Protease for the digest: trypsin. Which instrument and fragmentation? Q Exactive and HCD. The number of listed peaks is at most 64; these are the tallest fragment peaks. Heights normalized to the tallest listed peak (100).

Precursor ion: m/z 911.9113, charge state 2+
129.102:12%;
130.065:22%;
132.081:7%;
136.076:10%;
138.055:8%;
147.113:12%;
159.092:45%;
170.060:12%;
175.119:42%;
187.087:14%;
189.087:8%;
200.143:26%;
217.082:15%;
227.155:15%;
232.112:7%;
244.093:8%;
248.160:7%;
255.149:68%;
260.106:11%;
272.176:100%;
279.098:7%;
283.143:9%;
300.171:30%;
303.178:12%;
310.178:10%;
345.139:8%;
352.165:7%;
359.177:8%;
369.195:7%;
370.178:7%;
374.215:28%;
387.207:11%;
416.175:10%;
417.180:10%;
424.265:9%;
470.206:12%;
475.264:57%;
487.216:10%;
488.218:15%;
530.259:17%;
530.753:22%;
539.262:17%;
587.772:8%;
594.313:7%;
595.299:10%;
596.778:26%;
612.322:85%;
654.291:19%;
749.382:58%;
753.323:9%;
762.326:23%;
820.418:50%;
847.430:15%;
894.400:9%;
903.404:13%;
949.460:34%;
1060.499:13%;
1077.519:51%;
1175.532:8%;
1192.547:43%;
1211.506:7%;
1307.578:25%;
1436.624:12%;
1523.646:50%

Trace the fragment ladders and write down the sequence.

The 2+ precursor at m/z 911.9113 corresponds to a neutral mass of 1821.808 Da.

The y-ion series, read from the C-terminus, with a start of 19.018 (water plus a proton):
y1 175.119: +156.101 = R
y2 303.178: +128.059 = Q
y3 374.215: +71.037 = A
y4 475.264: +101.049 = T
y5 612.322: +137.058 = H
y6 749.382: +137.060 = H
y7 820.418: +71.036 = A
y8 949.460: +129.042 = E
y9 1077.519: +128.059 = Q
y10 1192.547: +115.028 = perhaps D
y11 1307.578: +115.031 = D
y12 1436.624: +129.046 = E
y13 1523.646: +87.022 = S
Gap from the last y ion to MH+: 299.17 = a gap that fits L/I + W (order open)

b series from the N-terminal end, starting value H+ (1.007):
b2 300.171: +299.164 = a gap that fits L/I + W (order open)
b3 387.207: +87.036 = S
b? 1211.506: +824.299 = a gap, left open

Combined: <299.164>SED<115.028>QEAHHTAQR. These steps give only the mass of each gap.

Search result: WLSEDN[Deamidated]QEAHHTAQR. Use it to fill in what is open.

299.164: WL, 299.163 by calculation
115.028: N[Deamidated], 115.027 by calculation
Whole peptide: calculated 1821.803 Da, measured 1821.808.

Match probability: 99%
Ion assignments: y1+ (175.119); y2+ (303.178); y3+ (374.215); y4+ (475.264); y5+ (612.322); y6+ (749.382); y7+ (820.418); y8+ (949.460); y9+ (1077.519); y9++ (539.262); y10+ (1192.547); y10++ (596.778); y11+ (1307.578); y11++ (654.291); y12+ (1436.624); y13+ (1523.646); y13++ (762.326); b2+ (300.171); b3+ (387.207); b10+ (1211.506); y5-H2O+ (594.313); y5-NH3+ (595.299); y9-NH3+ (1060.499); y9-H2O++ (530.259); y9-NH3++ (530.753); y10-NH3+ (1175.532); y10-H2O++ (587.772); y13-H2O++ (753.323); b3-H2O+ (369.195); a2+ (272.176); precursor-NH3++ (903.404); internal SE-CO (189.087); internal SE (217.082); internal N[Deamidated]Q (244.093); immonium W (159.092)